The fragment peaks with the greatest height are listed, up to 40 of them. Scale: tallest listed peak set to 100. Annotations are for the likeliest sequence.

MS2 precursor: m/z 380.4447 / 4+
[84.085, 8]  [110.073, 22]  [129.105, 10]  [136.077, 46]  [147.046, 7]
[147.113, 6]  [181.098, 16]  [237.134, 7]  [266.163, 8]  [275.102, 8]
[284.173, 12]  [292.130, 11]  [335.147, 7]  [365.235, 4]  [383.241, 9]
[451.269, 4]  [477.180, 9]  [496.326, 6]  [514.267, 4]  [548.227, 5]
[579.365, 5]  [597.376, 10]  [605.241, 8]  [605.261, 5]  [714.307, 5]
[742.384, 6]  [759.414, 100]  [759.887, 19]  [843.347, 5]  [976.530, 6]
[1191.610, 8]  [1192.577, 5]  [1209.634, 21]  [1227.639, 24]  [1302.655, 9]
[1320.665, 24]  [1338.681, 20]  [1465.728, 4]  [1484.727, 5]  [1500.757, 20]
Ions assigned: 147.113 y1 | 284.173 y2 | 383.241 y3 | 496.326 y4 | 597.376 y5 | 976.530 y9 | 1227.639 y12 | 292.130 b2 | 266.163 y2-18 | 579.365 y5-18 | 1209.634 y12-18 | 1338.681 y13-17 | 275.102 b2-17 | 759.887 parent^2 | 451.269 int. HTIV | 110.073 Imm-H | 136.077 Imm-Y
Peptide candidates: {"YQGGHNAGHTIVHK": 0.99}
Monoisotopic mass: 1517.7488 Da; Error: +0.6 ppm; Explained intensity: 46%; Backbone bonds with an ion: 7 of 13; Protein match: Adenylosuccinate synthetase (purA, P56137); Residues: 32-45; Organism: Helicobacter pylori; Measured neutral mass: 1517.750 Da; Stretches of unproven order: Y1-Q2, G3-H5, N6-H9

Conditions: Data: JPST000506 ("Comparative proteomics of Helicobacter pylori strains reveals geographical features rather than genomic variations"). Experimental condition: organism: Helicobacter pylori. The protein sample was treated with trypsin for digestion.